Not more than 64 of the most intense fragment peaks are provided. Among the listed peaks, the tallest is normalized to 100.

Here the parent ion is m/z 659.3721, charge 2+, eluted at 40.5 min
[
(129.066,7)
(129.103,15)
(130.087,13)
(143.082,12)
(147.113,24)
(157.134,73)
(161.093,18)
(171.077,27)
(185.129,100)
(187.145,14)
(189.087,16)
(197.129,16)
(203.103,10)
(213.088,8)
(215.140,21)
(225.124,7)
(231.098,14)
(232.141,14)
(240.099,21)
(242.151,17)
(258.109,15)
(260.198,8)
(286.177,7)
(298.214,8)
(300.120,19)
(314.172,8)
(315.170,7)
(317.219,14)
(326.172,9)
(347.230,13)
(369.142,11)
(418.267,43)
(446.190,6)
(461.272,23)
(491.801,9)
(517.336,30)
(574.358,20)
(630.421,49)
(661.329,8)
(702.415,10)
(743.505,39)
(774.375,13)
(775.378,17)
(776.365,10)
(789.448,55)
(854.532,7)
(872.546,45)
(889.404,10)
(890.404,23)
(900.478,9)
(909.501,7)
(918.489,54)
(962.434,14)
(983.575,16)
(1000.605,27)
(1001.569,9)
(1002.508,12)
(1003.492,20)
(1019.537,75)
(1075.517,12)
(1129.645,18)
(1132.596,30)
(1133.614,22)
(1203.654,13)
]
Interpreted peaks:
630.421	y6
872.546	y8
418.267	y4
743.505	y7
517.336	y5
1000.605	y9
171.077	b2-H2O
147.113	y1
300.120	b3-H2O
1129.645	y10
161.093	a2
189.087	b2
983.575	y9-NH3
129.103	y1-H2O
317.219	y3
130.087	y1-NH3
491.801	y9-H2O++
900.478	b8
260.198	y2
854.532	y8-H2O
446.190	b4
Call: STEQEILVTGIK
Reliability: 0.99
PTMs: none; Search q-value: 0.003; Termini: one end was not made by the enzyme; Order not shown by the fragments: S1-T2

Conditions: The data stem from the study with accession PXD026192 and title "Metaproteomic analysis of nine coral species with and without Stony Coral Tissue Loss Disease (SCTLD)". The sample: organism: Pseudodiploria clivosa; material: coral nubbin (tissue with skeleton). Protein cleavage by trypsin. These spectra were measured on Orbitrap Fusion Lumos.